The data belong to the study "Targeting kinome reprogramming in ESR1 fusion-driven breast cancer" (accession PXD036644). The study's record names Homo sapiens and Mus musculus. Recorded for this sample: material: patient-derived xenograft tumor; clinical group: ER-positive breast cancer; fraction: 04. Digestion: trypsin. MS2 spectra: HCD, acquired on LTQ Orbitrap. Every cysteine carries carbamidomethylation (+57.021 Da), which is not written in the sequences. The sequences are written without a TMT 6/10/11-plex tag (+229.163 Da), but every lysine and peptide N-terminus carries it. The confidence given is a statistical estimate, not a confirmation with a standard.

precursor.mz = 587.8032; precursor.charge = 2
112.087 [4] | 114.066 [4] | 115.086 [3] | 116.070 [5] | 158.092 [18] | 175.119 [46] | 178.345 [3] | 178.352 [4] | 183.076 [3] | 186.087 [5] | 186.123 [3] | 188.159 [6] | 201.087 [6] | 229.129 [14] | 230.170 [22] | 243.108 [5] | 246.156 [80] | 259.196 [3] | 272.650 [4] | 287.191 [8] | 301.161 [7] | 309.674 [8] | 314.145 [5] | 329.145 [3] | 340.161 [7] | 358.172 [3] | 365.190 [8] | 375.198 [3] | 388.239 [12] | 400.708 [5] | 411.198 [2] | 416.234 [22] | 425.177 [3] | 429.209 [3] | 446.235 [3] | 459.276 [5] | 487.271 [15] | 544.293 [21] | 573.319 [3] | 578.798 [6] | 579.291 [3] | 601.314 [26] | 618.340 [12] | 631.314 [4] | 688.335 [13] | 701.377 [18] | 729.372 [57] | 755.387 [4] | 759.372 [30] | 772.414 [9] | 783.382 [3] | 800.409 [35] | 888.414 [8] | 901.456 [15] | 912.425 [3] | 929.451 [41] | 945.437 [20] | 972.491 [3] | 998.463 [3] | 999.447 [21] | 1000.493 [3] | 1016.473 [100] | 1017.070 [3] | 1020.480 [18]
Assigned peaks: 175.119 -> y1, 246.156 -> y2, 375.198 -> y3, 446.235 -> y4, 631.314 -> y6, 688.335 -> y7, 759.372 -> y8, 888.414 -> y9, 287.191 -> b1, 416.234 -> b2, 487.271 -> b3, 544.293 -> b4, 601.314 -> b5, 729.372 -> b6, 800.409 -> b7, 929.451 -> b8, 1000.493 -> b9, 158.092 -> y1-NH3, 229.129 -> y2-NH3, 358.172 -> y3-NH3, 429.209 -> y4-NH3, 783.382 -> b7-NH3, 912.425 -> b8-NH3, 259.196 -> a1, 388.239 -> a2, 459.276 -> a3, 573.319 -> a5, 701.377 -> a6, 772.414 -> a7, 901.456 -> a8, 972.491 -> a9, 578.798 -> precursor-H2O²⁺, 579.291 -> precursor-NH3²⁺, 183.076 -> EA-H2O internal, 186.087 -> GQ internal, 201.087 -> EA internal, 243.108 -> GGQ internal, 314.145 -> AGGQ internal, 329.145 -> QAE internal, 112.087 -> Imm-R-NH3, 230.170 -> cleaved tag
Possible peptides:
1. GEAGGQAEAR - almost certain
Modified residues: only the fixed ones
Elemental formula: C44[13C]4H80N15[15N]O18
Precursor error: -1.9 ppm
Protein: Cell growth regulator with EF hand domain protein 1 (CGREF1, Q99674)
Neutral mass: 1173.592 Da
Order taken from the database: none